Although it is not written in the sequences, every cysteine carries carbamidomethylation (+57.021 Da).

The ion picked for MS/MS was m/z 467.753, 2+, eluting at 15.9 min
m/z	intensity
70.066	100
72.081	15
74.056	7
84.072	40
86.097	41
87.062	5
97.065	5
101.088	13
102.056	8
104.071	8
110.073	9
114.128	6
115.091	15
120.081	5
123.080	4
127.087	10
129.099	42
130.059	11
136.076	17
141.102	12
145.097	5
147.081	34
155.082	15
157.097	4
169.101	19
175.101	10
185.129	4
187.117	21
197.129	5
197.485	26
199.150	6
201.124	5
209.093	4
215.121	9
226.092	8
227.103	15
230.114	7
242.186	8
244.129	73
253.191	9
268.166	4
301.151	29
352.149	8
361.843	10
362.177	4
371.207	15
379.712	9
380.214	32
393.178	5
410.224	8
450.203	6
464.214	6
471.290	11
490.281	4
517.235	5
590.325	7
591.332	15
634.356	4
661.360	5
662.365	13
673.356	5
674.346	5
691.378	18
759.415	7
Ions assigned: y2 244.129; y3 301.151; y4 464.214; b2 242.186; b4 471.290; b5 634.356; b6 691.378; y2-NH3 227.103; b6-NH3 674.346; internal TQY 393.178; imm. P 70.066; imm. L/I 86.097; imm. Y 136.076
Peptide: KLTQYGPQ 95%
PTMs: none
Chemical formula: C42H67N11O13
Backbone bonds with an ion: 4 of 7
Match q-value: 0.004
Source protein: Calcium-activated chloride channel regulator 1 (Clca1, Q9D7Z6)
Position in protein: 143-150
Peptide ends: one end was not made by the enzyme

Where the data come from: Sample from Mus musculus. The sample: strain: C57BL/6N; material: colonic mucus, MUC2 gel band; genotype: wild type. Digestion: trypsin. Instrument = Q Exactive HF.